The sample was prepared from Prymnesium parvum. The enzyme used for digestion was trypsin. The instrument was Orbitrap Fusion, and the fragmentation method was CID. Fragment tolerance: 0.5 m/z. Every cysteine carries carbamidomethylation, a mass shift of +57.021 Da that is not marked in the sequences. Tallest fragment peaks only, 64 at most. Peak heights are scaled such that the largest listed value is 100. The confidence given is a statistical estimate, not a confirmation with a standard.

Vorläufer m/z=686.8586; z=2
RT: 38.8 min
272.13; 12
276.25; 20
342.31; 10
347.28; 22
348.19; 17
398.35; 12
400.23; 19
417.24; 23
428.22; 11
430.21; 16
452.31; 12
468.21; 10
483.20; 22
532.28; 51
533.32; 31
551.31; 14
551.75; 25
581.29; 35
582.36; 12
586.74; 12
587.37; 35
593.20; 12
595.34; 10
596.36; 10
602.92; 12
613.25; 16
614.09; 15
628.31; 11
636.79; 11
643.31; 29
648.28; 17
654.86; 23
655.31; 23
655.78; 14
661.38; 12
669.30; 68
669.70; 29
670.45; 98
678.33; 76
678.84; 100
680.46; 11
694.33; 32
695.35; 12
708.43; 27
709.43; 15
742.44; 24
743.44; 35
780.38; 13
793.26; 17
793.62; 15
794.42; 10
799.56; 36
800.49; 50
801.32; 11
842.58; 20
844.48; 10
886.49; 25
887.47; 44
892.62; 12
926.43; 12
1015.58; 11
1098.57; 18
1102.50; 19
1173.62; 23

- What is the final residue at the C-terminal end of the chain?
  Residue: arginine (R).

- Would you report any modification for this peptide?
  The answer is no.

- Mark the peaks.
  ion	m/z
y2	276.25
y3	347.28
y5	532.28
y7	742.44
y8	799.56
y8++	400.23
y9	886.49
y11++	551.31
b3	272.13
b7-H2O	613.25
precursor-H2O++	678.33
precursor-NH3++	678.84

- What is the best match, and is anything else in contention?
  TVASQSGPLGQATR
Match confidence: near certain, 99%

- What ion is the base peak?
  Ion: precursor-NH3++. m/z: 678.84. Corresponds to the whole peptide after loss of ammonia.